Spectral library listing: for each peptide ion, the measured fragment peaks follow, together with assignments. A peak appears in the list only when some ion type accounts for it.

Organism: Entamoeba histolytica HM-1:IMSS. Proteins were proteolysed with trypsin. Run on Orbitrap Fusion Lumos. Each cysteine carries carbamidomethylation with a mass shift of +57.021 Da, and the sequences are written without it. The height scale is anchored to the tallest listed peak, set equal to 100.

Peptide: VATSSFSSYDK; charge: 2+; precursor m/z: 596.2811
129.102 50.3 "y1-H2O+";
130.086 24.6 "y1-NH3+";
136.076 36.8 "imm. Y";
143.118 100.0 "a2+";
145.097 4.6 "internal AT-CO";
147.113 52.8 "y1+";
161.092 19.7 "internal TS-CO";
171.076 50.8 "internal TS-H2O";
171.113 88.9 "b2+";
173.092 13.9 "internal AT";
175.072 6.1 "internal SS";
189.087 10.1 "internal TS";
244.130 3.7 "y2-H2O+";
254.150 5.6 "b3-H2O+";
262.140 24.9 "y2+";
272.161 9.4 "b3+";
304.130 6.6 "internal SSF-H2O";
322.140 3.5 "internal SSF";
425.204 15.8 "y3+";
453.162 5.0 "internal SSYD";
512.236 22.6 "y4+";
537.740 33.7 "y10-H2O++";
587.278 5.8 "parent-H2O++";
599.268 41.7 "y5+";
746.335 34.1 "y6+";
815.358 5.4 "y7-H2O+";
816.347 3.9 "y7-NH3+";
833.367 59.0 "y7+";
902.396 4.4 "y8-H2O+";
920.399 62.2 "y8+";
1003.441 10.7 "y9-H2O+";
1021.446 94.1 "y9+";
1074.469 12.5 "y10-H2O+";
1092.484 45.0 "y10+"
Posterior probability: 99%

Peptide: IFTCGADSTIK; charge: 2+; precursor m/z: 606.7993
129.102 22.6 "y1-H2O+";
130.086 12.3 "y1-NH3+";
133.043 8.4 "imm. C(cam)";
147.113 30.2 "y1+";
233.165 92.4 "a2+";
260.197 6.7 "y2+";
261.160 35.9 "b2+";
361.245 8.5 "y3+";
362.209 4.9 "b3+";
404.124 5.9 "internal CGAD";
426.201 15.8 "y8++";
448.278 23.5 "y4+";
541.253 19.0 "y10-H2O++";
634.337 11.0 "y6+";
691.362 55.0 "y7+";
851.392 44.3 "y8+";
934.429 7.4 "y9-H2O+";
952.438 100.0 "y9+";
1099.509 21.4 "y10+"
Posterior probability: 99%

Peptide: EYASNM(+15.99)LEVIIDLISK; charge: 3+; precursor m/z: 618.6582
183.113 13.6 "internal IS-H2O";
201.124 32.7 "internal IS";
229.119 31.1 "internal EV";
234.145 54.8 "y2+";
265.119 50.9 "a2+";
275.104 19.8 "b2-H2O+";
293.114 18.7 "b2+";
342.202 70.2 "internal LEV";
347.229 29.9 "y3+";
349.120 14.1 "internal SNM(+15.99)";
420.156 19.4 "internal ASNM(+15.99)";
455.287 30.0 "internal LEVI";
460.314 32.5 "y4+";
547.213 24.2 "b5-H2O+";
575.336 75.0 "y5+";
688.425 100.0 "y6+";
694.248 50.5 "b6-H2O+";
712.258 19.9 "b6+";
801.506 78.2 "y7+";
900.577 69.5 "y8+";
1029.614 34.6 "y9+"
Posterior probability: 99%